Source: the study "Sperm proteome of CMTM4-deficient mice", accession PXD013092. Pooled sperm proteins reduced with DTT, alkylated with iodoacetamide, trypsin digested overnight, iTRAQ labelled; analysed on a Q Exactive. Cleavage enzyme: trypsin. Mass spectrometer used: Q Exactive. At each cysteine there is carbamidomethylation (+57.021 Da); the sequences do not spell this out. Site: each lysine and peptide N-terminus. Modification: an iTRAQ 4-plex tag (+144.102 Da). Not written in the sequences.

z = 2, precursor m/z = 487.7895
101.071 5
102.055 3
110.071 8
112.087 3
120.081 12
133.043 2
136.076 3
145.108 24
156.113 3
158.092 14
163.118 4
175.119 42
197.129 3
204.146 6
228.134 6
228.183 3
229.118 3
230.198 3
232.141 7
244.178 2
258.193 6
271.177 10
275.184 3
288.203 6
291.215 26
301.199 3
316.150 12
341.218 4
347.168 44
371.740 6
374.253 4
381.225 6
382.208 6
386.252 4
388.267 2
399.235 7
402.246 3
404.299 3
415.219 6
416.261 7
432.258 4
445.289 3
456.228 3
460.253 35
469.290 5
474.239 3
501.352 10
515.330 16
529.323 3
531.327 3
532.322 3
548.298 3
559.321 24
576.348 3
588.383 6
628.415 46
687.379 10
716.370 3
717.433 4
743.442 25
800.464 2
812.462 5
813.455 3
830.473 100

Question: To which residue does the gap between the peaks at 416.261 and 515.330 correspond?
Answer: The gap equals 99.069 and corresponds to valine (V), which has a residue mass of 99.068.

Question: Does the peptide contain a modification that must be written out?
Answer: No, there is none to report.

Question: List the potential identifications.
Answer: SDIVQLR, probability 0.99

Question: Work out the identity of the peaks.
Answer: 175.119 y1 | 288.203 y2 | 416.261 y3 | 515.330 y4 | 628.415 y5 | 743.442 y6 | 232.141 b1 | 347.168 b2 | 460.253 b3 | 559.321 b4 | 687.379 b5 | 800.464 b6 | 158.092 y1-NH3 | 271.177 y2-NH3 | 399.235 y3-NH3 | 204.146 a1 | 432.258 a3 | 531.327 a4 | 228.134 VQ internal | 229.118 DI internal | 341.218 IVQ internal | 101.071 imm Q | 112.087 imm R-NH3 | 145.108 intact tag